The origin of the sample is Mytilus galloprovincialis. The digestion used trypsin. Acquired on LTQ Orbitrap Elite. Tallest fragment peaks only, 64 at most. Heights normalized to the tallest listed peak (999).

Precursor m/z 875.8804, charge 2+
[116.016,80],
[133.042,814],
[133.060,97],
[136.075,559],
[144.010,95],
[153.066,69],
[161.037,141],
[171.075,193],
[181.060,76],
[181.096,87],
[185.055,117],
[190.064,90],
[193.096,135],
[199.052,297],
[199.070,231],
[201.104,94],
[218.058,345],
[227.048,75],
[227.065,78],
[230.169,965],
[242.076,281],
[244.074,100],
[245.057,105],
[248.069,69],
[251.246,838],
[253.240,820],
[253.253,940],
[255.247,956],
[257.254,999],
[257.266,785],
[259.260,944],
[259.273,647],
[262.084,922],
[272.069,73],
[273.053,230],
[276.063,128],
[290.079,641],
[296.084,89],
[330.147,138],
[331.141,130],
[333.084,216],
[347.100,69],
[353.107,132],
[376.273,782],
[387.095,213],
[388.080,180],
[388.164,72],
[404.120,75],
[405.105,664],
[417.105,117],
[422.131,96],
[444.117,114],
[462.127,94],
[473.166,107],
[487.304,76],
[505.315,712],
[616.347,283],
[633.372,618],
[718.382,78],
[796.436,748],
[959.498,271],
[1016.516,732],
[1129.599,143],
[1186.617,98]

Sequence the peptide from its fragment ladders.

The precursor sits at m/z 875.8804 with charge 2+, so the neutral mass is 1749.746 Da.

We read the y series from the C-terminus, starting from water plus a proton (19.018):
y1 376.273: +357.255 = K(+229.16)
y2 505.315: +129.042 = E
y3 633.372: +128.057 = Q
y4 796.436: +163.064 = Y
y5 959.498: +163.062 = Y
y6 1016.516: +57.018 = G
y7 1129.599: +113.083 = L/I
y8 1186.617: +57.018 = G
Remaining mass between the last y ion and MH+: 564.14 = an open gap

b series, read from the N-terminus, starting from a proton (1.007):
b2 290.079: +289.072 = a gap (could be C(+57.02) + E, in either order)
b3 405.105: +115.026 = D

The complement of y 1186.617 lies 160.04 from b 405.105: C(+57.02)

So far the sequence reads <gap 289.072>DC(+57.02)GLGYYQEK(+229.16), with masses in place of the unread parts. L = Leu or Ile.

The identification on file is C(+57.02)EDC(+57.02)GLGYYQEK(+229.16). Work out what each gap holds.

289.072 = C(+57.02)E (calculated 289.073)
The peptide's calculated mass is 1749.754 Da.

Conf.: 99%
Annotation: y1 +K(+229.16) (376.273); y2 +E (505.315); y3 +Q (633.372); y4 +Y (796.436); y5 +Y (959.498); y6 +G (1016.516); y7 +L (1129.599); y8 +G (1186.617); b2 +C(+57.02)E (290.079); b3 +D (405.105); y2-H2O (487.304); y3-NH3 (616.347); b2-H2O (272.069); b3-H2O (387.095); a1 (133.042); a2 (262.084); internal-C(+57.02)GL (331.141); internal-DC(+57.02)G (333.084); internal-C(+57.02)GLG (388.164); internal-EDC(+57.02)G (462.127); Imm-Y (136.075); whole tag (230.169)